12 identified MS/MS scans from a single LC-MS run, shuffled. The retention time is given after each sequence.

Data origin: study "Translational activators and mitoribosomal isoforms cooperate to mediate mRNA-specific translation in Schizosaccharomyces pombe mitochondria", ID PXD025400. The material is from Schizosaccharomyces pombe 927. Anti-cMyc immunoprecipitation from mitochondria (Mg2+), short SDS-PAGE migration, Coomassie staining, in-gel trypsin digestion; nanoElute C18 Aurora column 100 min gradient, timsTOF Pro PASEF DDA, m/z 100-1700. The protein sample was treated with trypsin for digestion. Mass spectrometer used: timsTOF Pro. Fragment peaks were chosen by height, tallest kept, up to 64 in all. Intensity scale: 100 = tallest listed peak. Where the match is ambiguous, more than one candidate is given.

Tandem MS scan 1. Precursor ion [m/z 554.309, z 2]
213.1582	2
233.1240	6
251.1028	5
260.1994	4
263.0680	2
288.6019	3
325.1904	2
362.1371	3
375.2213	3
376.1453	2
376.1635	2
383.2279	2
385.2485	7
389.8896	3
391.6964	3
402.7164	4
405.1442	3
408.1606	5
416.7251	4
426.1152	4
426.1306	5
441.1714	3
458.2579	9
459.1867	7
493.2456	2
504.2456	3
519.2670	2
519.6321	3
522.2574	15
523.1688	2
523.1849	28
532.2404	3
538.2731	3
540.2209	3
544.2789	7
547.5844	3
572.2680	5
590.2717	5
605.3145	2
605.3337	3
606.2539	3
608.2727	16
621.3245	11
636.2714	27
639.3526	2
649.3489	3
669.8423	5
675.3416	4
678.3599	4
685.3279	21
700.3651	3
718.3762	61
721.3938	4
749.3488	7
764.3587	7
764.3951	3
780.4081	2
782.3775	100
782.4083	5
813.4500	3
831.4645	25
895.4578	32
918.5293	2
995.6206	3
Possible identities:
#1 LVLPYM[Oxidation]DIK | 0.99
Assignments:
213.1582	b2
260.1994	y2
375.2213	y3
391.6964	y6++
408.1606	internal PYM[Oxidation]
426.1306	internal YM[Oxidation]D
458.2579	y4-CH4SO
504.2456	y4-H2O
522.2574	y4
523.1849	internal PYM[Oxidation]D
621.3245	y5-CH4SO
636.2714	internal PYM[Oxidation]DI
685.3279	y5
718.3762	y6-CH4SO
764.3587	y6-H2O
782.3775	y6
831.4645	y7-CH4SO
895.4578	y7
Eluted at 69.1 min

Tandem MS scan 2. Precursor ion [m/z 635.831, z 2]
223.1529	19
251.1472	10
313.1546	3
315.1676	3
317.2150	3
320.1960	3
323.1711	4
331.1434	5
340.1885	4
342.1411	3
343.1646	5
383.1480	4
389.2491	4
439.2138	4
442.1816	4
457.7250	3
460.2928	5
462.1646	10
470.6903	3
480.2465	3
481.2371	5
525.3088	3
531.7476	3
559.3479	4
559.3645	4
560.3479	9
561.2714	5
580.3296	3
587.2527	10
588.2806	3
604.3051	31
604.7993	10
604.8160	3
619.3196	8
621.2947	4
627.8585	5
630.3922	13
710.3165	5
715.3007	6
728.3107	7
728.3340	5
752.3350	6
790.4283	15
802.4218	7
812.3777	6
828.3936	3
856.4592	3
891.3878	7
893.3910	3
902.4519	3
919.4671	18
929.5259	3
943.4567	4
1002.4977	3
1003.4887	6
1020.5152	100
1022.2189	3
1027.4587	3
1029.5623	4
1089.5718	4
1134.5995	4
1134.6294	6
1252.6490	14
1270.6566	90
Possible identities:
#1 HITEC[Carbamidomethyl]AVATLR | 0.99
Assignments:
223.1529	a2
251.1472	b2
331.1434	internal C[Carbamidomethyl]AV
389.2491	y3
460.2928	y4
462.1646	internal TEC[Carbamidomethyl]A
481.2371	b4
559.3645	y5
630.3922	y6
790.4283	y7
902.4519	y8-NH3
919.4671	y8
1002.4977	y9-H2O
1003.4887	y9-NH3
1020.5152	y9
1270.6566	parent
Eluted at 43.3 min

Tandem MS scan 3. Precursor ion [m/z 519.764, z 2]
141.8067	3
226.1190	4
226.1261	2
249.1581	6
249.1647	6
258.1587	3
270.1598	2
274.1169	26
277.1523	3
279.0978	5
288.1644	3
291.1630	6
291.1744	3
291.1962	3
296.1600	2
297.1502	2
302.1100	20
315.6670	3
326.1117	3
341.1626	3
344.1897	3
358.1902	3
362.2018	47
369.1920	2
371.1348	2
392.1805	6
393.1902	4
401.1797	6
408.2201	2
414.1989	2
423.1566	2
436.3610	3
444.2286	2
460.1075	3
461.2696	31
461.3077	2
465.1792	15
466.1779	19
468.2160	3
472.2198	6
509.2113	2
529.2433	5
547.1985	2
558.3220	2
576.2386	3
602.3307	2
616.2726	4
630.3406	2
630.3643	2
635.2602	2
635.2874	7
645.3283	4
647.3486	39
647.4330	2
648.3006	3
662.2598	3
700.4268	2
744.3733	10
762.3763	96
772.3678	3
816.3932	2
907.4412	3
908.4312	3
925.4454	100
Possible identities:
#1 IYDWVAGSK | 0.99
Assignments:
249.1581	a2
274.1169	internal DW-CO
277.1523	b2
279.0978	internal YD
291.1630	y3
302.1100	internal DW
315.6670	y6-NH3++
344.1897	y4-H2O
362.2018	y4
392.1805	b3
401.1797	internal DWV
461.2696	y5
472.2198	internal DWVA
647.3486	y6
762.3763	y7
925.4454	y8
Eluted at 57.0 min

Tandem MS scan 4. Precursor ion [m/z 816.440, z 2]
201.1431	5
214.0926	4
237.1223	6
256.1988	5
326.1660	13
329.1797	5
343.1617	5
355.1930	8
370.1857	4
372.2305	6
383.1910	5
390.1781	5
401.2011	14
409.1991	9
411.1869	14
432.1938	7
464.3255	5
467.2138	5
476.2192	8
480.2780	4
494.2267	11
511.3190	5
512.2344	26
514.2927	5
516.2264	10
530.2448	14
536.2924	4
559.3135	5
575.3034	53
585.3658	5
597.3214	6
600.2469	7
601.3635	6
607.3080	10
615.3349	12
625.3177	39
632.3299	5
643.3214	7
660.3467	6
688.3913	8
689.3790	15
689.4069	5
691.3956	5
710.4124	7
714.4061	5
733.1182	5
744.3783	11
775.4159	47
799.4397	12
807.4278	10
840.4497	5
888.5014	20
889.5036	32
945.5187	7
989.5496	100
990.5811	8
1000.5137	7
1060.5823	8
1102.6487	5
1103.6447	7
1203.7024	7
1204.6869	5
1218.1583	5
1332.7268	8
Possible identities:
#1 EGIETITLSIADELK | 0.99
Assignments:
401.2011	internal GIET
411.1869	b4-H2O
512.2344	b5-H2O
530.2448	b5
575.3034	y5
615.3349	a6
625.3177	b6-H2O
643.3214	b6
688.3913	y6
714.4061	y13-H2O++
744.3783	b7
775.4159	y7
807.4278	parent-H2O++
888.5014	y8
989.5496	y9
1102.6487	y10
1332.7268	y12
Eluted at 97.5 min

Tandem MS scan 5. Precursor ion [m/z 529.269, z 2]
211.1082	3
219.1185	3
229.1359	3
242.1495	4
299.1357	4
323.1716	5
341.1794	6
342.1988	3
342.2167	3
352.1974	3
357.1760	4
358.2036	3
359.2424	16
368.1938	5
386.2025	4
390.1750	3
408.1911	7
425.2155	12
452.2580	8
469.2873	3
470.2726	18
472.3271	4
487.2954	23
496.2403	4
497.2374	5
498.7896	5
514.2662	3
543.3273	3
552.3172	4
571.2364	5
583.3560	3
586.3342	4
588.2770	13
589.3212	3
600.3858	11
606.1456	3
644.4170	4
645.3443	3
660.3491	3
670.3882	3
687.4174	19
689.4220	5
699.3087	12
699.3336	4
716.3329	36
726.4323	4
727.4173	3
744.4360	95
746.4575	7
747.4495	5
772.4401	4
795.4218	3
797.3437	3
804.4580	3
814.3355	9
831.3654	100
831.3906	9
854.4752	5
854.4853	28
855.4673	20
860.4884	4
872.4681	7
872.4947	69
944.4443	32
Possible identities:
#1 ILDQYYSR | 0.99
Assignments:
342.1988	b3
357.1760	internal LDQ
408.1911	y3-NH3
425.2155	y3
452.2580	b4-H2O
588.2770	y4
699.3087	y5-NH3
716.3329	y5
814.3355	y6-NH3
831.3654	y6
944.4443	y7
Another precursor seems to contribute: AIQGSIQLAR/2 at m/z 528.81, with y3 359.2424, y4 487.2954, y5 600.3858, y6 687.4174, y7 744.4360, y8 872.4947
Eluted at 50.5 min

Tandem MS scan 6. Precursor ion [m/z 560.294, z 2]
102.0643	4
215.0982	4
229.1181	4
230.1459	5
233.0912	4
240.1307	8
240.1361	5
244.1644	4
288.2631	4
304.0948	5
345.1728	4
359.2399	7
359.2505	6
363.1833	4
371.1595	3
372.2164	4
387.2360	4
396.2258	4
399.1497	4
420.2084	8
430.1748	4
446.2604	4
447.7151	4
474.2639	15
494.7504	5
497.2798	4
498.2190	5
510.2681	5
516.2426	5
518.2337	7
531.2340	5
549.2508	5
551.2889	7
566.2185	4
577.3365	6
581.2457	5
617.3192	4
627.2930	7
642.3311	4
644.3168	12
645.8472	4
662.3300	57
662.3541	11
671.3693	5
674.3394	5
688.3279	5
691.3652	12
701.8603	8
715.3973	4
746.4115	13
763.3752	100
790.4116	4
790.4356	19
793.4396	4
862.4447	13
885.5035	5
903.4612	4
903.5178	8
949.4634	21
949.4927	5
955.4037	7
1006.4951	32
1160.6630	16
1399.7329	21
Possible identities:
#1 LGSVTGMDLAR | 0.99
Assignments:
229.1181	internal DL
230.1459	a3
240.1361	b3-H2O
304.0948	internal GMD
359.2399	y3
474.2639	y4
494.7504	y10-H2O++
551.2889	parent-H2O++
644.3168	y6-H2O
662.3300	y6
763.3752	y7
862.4447	y8
1006.4951	y10
Eluted at 58.2 min

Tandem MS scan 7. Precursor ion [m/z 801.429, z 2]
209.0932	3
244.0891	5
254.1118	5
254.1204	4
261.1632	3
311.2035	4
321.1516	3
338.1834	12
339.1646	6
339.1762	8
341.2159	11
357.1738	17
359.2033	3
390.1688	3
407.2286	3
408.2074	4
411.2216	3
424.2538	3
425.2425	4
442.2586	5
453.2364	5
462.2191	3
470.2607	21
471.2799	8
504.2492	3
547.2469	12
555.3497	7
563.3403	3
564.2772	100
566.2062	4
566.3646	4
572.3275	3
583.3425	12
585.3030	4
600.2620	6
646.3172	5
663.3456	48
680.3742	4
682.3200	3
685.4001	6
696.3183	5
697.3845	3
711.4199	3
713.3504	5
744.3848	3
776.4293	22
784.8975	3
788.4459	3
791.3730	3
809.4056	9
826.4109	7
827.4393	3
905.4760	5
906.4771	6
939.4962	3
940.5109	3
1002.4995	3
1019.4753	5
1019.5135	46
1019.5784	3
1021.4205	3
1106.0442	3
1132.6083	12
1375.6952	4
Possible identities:
#1 LLNELNEIVPEYR | 0.99
Assignments:
321.1516	y2-NH3
338.1834	y2
339.1646	internal LNE-H2O
341.2159	b3
357.1738	internal LNE
390.1688	internal PEY
453.2364	y7++
470.2607	b4
547.2469	y4-NH3
555.3497	a5
564.2772	y4
583.3425	b5
646.3172	y5-NH3
663.3456	y5
680.3742	b6-NH3
697.3845	b6
776.4293	y6
809.4056	b7-NH3
905.4760	y7
906.4771	y7 iso1
939.4962	b8
1002.4995	y8-NH3
1019.5135	y8
1132.6083	y9
1375.6952	y11
Eluted at 83.3 min

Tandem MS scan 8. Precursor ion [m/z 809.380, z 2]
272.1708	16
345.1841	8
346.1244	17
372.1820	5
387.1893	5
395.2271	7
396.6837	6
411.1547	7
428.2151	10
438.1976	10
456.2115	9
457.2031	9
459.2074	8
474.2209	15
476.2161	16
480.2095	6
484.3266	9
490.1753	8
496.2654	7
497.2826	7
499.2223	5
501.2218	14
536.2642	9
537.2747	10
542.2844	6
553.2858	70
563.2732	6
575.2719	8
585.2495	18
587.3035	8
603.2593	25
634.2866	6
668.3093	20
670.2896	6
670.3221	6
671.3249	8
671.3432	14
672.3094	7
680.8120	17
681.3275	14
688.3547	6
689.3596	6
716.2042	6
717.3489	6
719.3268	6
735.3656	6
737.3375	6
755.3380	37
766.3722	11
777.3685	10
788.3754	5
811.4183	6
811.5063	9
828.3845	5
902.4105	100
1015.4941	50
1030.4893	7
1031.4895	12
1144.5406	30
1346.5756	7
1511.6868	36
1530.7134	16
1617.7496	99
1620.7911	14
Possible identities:
#1 SGLSEELFSDGSHPR | 0.99
Assignments:
272.1708	y2
346.1244	internal SEE
387.1893	internal GLSE
456.2115	b5-H2O
459.2074	internal LSEE
474.2209	b5
496.2654	y4
536.2642	y5-NH3
553.2858	y5
585.2495	b6-H2O
603.2593	b6
668.3093	y6
672.3094	y12-NH3++
680.8120	y12++
737.3375	y13++
755.3380	y7
902.4105	y8
1015.4941	y9
1144.5406	y10
1346.5756	b13
1530.7134	y14
1617.7496	parent
Eluted at 58.3 min

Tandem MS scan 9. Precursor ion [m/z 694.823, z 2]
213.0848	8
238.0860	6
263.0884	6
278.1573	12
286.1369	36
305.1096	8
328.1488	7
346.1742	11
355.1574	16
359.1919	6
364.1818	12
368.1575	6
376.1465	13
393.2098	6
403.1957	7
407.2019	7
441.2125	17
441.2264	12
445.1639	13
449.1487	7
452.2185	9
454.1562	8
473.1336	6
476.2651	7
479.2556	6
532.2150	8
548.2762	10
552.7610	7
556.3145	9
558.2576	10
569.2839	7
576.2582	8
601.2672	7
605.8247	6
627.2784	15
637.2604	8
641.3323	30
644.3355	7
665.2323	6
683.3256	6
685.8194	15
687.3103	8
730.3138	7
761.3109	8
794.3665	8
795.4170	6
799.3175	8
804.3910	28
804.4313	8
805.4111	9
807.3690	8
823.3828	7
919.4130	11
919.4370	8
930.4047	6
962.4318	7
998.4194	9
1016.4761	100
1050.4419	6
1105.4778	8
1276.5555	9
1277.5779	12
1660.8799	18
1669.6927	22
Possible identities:
#1 IGDSPDYSIYMK | 0.99
Assignments:
278.1573	y2
286.1369	b3
346.1742	internal YSI-H2O
355.1574	b4-H2O
364.1818	internal YSI
376.1465	internal PDY
441.2125	y3
452.2185	b5-H2O
601.2672	y10-NH3++
641.3323	y5
685.8194	parent-H2O++
730.3138	b7-H2O
804.3910	y6
919.4130	y7
930.4047	b9-H2O
1016.4761	y8
Eluted at 63.8 min

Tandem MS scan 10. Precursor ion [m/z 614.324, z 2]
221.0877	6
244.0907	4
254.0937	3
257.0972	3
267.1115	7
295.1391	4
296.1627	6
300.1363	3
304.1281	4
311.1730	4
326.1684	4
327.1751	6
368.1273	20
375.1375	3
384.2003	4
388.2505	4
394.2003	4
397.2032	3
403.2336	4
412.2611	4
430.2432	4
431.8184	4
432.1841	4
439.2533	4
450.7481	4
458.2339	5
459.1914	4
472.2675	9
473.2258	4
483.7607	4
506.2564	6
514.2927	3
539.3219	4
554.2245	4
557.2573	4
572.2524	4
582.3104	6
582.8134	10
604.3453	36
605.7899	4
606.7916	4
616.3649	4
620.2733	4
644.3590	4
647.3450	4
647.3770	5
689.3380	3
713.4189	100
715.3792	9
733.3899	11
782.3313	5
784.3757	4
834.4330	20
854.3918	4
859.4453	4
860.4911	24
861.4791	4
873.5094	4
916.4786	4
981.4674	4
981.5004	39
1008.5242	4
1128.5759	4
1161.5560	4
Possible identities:
#1 VFFTEPNVFK | 0.99
Assignments:
311.1730	internal PNV
604.3453	y5
715.3792	y6-H2O
733.3899	y6
834.4330	y7
981.5004	y8
1128.5759	y9
Another precursor seems to contribute: GYM[Oxidation]FPLDLGAK/2 at m/z 614.31, with b3 368.1273, y6 616.3649, y7 713.4189, y8 860.4911
Eluted at 77.7 min

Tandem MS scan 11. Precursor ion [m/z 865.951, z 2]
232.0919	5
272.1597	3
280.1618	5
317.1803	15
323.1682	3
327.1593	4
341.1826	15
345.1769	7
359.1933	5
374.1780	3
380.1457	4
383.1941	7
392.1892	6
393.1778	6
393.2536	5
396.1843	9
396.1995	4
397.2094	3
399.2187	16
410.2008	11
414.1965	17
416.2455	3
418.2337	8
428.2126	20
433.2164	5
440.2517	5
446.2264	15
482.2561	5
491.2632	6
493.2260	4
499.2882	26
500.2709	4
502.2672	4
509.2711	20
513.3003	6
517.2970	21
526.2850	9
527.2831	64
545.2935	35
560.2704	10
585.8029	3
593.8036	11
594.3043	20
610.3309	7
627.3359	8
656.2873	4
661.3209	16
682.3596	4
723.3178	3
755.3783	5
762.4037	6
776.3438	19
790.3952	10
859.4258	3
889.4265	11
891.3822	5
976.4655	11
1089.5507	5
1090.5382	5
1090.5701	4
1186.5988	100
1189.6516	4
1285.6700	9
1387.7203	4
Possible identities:
#1 SSGITVPISIDTYYSK | 0.99
Assignments:
232.0919	b3
272.1597	internal GIT
317.1803	a4
345.1769	b4
359.1933	internal SGIT
380.1457	internal DTY
397.2094	y3
428.2126	b5-H2O
446.2264	b5
493.2260	internal IDTY
517.2970	a6
526.2850	internal PISID
527.2831	b6-H2O
545.2935	b6
560.2704	y4
593.8036	y10++
627.3359	internal PISIDT
661.3209	y5
776.3438	y6
889.4265	y7
976.4655	y8
1089.5507	y9
1186.5988	y10
1285.6700	y11
Eluted at 81.1 min

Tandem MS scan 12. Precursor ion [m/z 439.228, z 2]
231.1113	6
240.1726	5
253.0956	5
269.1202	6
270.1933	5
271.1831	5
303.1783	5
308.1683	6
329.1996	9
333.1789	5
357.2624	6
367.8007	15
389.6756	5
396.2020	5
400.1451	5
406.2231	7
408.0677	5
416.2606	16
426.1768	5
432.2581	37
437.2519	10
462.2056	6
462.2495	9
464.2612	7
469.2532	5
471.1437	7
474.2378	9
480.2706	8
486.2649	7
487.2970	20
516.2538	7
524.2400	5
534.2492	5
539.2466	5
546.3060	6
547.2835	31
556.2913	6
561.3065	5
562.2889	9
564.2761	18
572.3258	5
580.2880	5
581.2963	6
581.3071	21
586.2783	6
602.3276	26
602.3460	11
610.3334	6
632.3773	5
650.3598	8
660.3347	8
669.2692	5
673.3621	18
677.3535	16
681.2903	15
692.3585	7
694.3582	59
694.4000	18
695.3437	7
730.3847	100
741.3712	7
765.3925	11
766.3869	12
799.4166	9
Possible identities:
#1 FGADAIQR | 0.99
Assignments:
303.1783	y2
416.2606	y3
462.2056	b5
487.2970	y4
602.3276	y5
673.3621	y6
730.3847	y7
Eluted at 41.3 min